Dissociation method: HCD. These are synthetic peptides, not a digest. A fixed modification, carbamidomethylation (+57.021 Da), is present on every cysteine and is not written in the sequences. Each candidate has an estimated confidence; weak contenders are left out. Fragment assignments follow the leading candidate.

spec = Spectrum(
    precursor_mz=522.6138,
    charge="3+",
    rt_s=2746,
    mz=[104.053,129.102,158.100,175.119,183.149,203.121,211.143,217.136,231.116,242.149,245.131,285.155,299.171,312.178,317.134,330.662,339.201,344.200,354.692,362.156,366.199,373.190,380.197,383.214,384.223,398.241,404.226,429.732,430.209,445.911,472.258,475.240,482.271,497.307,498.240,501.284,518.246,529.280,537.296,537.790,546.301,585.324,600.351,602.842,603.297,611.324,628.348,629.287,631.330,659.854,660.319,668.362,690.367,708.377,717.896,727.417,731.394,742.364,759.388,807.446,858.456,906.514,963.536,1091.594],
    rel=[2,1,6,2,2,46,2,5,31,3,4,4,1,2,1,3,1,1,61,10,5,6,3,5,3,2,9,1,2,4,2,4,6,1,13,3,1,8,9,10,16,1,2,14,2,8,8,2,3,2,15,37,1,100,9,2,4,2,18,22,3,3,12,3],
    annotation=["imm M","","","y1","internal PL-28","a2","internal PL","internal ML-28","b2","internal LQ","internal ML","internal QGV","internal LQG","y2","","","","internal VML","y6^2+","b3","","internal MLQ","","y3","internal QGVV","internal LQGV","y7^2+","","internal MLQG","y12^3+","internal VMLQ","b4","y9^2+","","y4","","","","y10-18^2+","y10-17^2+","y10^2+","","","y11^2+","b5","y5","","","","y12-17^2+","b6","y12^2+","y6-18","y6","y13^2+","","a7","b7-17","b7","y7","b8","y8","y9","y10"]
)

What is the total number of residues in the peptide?
14 residues.

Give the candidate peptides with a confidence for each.
MVMLQGVVPLDAHR
ID confidence: 99%